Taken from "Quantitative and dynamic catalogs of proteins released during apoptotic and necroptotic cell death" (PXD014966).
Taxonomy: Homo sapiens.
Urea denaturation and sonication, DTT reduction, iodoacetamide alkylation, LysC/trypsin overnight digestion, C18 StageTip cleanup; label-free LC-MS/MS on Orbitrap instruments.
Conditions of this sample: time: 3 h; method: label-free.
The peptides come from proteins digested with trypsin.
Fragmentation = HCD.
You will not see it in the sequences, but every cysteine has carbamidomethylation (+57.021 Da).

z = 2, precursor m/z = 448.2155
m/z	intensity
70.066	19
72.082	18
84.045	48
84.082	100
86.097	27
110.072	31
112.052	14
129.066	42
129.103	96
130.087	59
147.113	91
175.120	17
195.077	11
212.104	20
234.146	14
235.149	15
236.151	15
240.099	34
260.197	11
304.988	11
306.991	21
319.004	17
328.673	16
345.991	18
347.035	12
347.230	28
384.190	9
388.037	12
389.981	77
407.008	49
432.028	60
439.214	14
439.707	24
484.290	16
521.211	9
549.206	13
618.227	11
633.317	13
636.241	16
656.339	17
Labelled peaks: y1 at 147.113; y2 at 260.197; y3 at 347.230; y4 at 484.290; y6 at 656.339; y6++ at 328.673; b2 at 240.099; b5 at 549.206; b6 at 636.241; y1-H2O at 129.103; y1-NH3 at 130.087; y7-NH3++ at 384.190; b6-H2O at 618.227; a1 at 84.045; a2 at 212.104; a5 at 521.211; precursor-H2O++ at 439.214; precursor-NH3++ at 439.707; immonium K-NH3 at 84.082; immonium L/I at 86.097; immonium H at 110.072
Sequences that fit:
1. (-17.03)-QQGDHSLK (confidence 99%)
Molecular formula: C37H58N12O14; Theoretical neutral mass: 894.4195 Da; Explained intensity: 60%; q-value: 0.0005; Species: Homo sapiens; Neutral mass: 894.416 Da